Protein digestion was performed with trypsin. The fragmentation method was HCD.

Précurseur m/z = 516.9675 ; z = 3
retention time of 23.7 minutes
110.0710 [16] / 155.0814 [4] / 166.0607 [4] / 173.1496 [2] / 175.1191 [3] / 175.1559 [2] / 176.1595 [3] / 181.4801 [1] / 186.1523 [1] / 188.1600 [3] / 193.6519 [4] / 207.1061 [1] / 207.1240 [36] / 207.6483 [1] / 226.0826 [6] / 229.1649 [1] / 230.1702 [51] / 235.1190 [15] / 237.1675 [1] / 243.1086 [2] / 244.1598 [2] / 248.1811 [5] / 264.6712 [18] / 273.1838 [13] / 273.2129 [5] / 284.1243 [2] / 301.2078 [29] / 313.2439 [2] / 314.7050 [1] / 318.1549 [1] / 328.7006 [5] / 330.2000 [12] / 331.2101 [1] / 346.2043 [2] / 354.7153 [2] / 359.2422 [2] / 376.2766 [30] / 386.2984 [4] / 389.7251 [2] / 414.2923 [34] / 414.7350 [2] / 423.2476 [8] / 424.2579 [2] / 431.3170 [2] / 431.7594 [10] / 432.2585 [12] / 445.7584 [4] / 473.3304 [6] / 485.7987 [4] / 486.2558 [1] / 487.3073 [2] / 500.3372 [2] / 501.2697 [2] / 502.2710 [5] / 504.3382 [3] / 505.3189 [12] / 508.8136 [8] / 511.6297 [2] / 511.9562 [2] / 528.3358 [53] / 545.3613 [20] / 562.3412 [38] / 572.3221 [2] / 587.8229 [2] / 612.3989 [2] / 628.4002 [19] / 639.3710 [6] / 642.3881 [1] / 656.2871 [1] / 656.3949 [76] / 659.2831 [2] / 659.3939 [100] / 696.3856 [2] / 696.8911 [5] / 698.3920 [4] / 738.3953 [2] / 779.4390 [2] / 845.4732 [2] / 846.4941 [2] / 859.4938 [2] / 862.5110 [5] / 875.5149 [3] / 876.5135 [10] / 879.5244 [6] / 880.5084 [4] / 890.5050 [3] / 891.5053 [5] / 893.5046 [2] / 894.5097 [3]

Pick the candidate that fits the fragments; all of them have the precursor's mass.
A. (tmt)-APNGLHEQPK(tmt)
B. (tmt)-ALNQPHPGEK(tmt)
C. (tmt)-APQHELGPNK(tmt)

The peptide is (tmt)-ALNQPHPGEK(tmt) (B). For the b and y ions, the match counts are 4 for A, 12 for B and 2 for C.

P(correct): 0.99
Fragment matches:
110.0710,H immonium
155.0814,internal PG
207.1240,internal PH-28
230.1702,cleaved tag
235.1190,internal PH
243.1086,internal NQ
244.1598,y(2)-18^2
273.2129,a(1)
284.1243,internal PGE
301.2078,b(1)
330.2000,y(4)^2
376.2766,y(1)
386.2984,a(2)
389.7251,y(5)-18^2
414.2923,b(2)
445.7584,b(6)^2
487.3073,y(2)-18
500.3372,a(3)
505.3189,y(2)
528.3358,b(3)
562.3412,y(3)
628.4002,a(4)
639.3710,b(4)-17
656.3949,b(4)
659.3939,y(4)
862.5110,a(6)
890.5050,b(6)
893.5046,y(6)